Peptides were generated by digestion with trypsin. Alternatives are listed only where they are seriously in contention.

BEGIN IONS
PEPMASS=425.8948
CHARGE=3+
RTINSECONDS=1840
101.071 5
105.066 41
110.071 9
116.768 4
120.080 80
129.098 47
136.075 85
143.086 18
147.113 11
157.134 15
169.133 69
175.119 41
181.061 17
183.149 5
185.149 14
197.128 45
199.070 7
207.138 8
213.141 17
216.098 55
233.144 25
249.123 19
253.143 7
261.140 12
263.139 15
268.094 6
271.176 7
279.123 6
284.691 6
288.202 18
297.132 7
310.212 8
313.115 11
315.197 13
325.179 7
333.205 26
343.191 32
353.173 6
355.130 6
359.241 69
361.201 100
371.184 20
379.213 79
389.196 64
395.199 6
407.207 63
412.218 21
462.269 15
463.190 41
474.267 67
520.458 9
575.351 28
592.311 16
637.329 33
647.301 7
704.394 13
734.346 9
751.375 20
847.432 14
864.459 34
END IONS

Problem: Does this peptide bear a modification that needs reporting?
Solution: No modifications to list.

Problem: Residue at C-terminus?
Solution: Arginine, written R.

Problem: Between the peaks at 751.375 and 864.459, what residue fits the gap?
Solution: A difference of 113.084 is observed; it matches leucine or isoleucine (L/I), residue mass 113.084.

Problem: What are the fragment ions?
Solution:
  175.119 y1
  288.202 y2
  359.241 y3
  474.267 y4
  637.329 y5
  751.375 y6
  864.459 y7
  216.098 b2
  412.218 b4
  271.176 y2-17
  734.346 y6-17
  847.432 y7-17
  199.070 b2-17
  310.212 int(PVL)
  101.071 Imm-Q
  136.075 Imm-Y

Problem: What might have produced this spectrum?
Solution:
1. SQPVLNYDALR (0.99)

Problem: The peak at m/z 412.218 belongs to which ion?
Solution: Assignment for m/z 412.218: b4, i.e. the first 4 residues (SQPV), charge 1+.

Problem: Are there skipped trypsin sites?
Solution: None were missed.

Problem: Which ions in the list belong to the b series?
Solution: b2 and b4.

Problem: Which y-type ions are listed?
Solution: y1, y2, y3, y4, y5, y6 and y7.